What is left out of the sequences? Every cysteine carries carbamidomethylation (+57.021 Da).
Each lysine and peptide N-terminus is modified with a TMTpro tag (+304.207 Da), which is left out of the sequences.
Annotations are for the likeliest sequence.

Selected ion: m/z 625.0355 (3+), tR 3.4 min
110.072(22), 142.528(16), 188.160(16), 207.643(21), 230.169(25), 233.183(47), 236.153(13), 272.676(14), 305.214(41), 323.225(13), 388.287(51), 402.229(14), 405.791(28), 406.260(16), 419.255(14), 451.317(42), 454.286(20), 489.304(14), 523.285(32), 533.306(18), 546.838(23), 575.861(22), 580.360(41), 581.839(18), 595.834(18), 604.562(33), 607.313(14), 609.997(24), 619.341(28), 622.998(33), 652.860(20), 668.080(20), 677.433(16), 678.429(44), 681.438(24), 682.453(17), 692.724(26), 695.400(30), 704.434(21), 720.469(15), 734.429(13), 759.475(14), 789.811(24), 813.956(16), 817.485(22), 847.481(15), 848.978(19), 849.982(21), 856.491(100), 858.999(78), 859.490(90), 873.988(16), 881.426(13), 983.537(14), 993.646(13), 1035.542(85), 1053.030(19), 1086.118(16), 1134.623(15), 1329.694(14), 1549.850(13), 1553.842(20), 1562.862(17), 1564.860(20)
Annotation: 451.317 is y1; 580.360 is y2; 695.400 is y3; 1035.542 is y6; 734.429 is y7 2+; 406.260 is b1; 305.214 is cleaved tag
Matches:
1. TKPGWDEK | 0.90
PTMs: only the fixed ones | Theoretical neutral mass: 1872.0927 Da | Share of listed intensity explained: 16% | Bond coverage: 5 of 7 | Protein match: Transmembrane and coiled-coil domain-containing protein 4 (TMCO4, Q5TGY1) | Residues: 522-529 | Precursor neutral mass: 1872.085 Da | Order taken from the database: P3-W5

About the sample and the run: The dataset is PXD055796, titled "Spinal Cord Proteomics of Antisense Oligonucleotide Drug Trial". The sample originates from Homo sapiens. The sample: run type: fraction series; material: spinal cord tissue; extract: high-pH reversed-phase peptide fraction; fraction: 06. Peptides were generated by digestion with trypsin. Acquired on Orbitrap Astral with HCD.